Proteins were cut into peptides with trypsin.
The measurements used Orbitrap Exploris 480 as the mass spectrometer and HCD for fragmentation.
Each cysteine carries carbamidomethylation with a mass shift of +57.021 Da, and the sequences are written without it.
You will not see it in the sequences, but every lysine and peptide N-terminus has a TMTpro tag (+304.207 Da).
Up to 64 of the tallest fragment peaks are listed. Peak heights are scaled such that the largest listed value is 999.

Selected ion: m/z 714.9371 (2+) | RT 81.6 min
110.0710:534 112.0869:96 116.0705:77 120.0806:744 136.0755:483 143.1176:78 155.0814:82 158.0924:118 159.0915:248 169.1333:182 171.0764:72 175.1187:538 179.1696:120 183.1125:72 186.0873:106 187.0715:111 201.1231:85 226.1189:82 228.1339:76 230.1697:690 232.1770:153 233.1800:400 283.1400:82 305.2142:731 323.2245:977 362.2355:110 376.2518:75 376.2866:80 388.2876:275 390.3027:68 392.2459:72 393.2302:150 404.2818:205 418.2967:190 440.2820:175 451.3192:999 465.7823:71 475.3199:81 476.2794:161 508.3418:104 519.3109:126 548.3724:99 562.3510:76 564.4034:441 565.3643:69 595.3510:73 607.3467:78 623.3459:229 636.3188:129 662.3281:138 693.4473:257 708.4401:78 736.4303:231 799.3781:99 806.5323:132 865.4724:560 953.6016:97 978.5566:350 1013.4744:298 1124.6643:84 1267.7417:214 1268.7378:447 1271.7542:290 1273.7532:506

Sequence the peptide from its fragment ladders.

Precursor m/z 714.9371, charge 2+, neutral mass 1427.860 Da.

Start at 19.018 (water plus a proton) and follow the y series from the C-terminus:
y1 451.3192: +432.3014 = K(+304.21)
y2 564.4034: +113.0842 = L/I
y3 693.4473: +129.0439 = E
y4 806.5323: +113.0850 = L/I
y5 953.6016: +147.0693 = F
Delta mass, final y ion to intact peptide (MH+): 475.27 = possibly G + N, after taking off the terminal +304.21

We read the b series from the N-terminus, starting from a proton (1.007):
b1 362.2355: +361.2282 = G with the terminal +304.21
b2 476.2794: +114.0439 = N
b3 623.3459: +147.0665 = F
b4 736.4303: +113.0844 = L/I
b5 865.4724: +129.0421 = E
b6 978.5566: +113.0842 = L/I
Subtracting water and the last b ion from MH+: 432.30 = K(+304.21)

The matched peptide reads GNFLEIK and has a calculated mass of 1427.863 Da. The masses do not tell L from I, so that choice is not read from the ladders.

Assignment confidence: confident, 99%
Explained peaks:
imm F	120.0806
whole tag	305.2142
b1	362.2355
y1	451.3192
b2	476.2794
y2	564.4034
a3	595.3510
b3	623.3459
y3	693.4473
a4	708.4401
b4	736.4303
y4	806.5323
b5	865.4724
y5	953.6016
b6	978.5566